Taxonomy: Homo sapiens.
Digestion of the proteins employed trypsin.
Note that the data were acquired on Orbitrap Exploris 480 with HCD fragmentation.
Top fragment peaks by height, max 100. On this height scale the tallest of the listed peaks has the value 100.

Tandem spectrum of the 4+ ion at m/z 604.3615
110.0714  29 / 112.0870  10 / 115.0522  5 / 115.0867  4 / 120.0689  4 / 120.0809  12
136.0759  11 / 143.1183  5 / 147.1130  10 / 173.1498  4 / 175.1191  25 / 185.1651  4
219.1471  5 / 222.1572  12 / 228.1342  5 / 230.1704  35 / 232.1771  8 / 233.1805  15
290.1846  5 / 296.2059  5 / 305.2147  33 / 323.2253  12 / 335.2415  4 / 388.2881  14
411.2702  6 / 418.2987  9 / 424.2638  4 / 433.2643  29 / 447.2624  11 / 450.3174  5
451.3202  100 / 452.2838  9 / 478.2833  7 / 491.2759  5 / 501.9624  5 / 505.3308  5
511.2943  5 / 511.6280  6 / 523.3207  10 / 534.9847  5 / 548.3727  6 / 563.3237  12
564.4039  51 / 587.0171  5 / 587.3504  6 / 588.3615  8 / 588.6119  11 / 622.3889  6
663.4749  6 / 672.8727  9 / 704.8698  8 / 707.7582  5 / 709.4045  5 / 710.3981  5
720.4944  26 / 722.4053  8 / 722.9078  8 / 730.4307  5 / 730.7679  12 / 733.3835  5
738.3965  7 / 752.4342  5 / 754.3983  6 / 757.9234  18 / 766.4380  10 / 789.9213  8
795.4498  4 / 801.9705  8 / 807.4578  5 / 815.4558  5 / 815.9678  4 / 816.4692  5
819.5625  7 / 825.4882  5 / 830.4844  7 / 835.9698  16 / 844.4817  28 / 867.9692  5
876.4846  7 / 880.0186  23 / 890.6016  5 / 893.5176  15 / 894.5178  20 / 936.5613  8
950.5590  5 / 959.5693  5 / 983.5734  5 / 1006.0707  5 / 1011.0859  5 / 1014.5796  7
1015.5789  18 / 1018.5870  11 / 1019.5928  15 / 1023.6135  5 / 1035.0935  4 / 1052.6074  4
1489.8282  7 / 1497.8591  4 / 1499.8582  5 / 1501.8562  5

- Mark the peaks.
  451.3202,y(1)
564.4039,y(2)
663.4749,y(3)
720.4944,y(4)
819.5625,y(5)
890.6016,y(6)
452.2838,b(1)
523.3207,b(2)
622.3889,b(3)
893.5176,b(5)
447.2624,b(5)^2+
876.4846,b(13)^2+
704.8698,b(9)-17^2+
754.3983,b(10)-17^2+
789.9213,b(11)-17^2+
867.9692,b(13)-17^2+
588.3615,precursor-64^4+
228.1342,int AVG
112.0870,imm R-17
120.0809,imm F
305.2147,whole tag
588.6119,precursor-64^4+ 13C

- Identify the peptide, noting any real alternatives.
  (+304.21)-FAVRDM(+15.99)RQTVAVGVIK(+304.21) (confidence 0.99)

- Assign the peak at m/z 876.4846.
  That peak, m/z 876.4846, is b(13)^2+: the first 13 residues (FAVRDMRQTVAVG), charge 2+.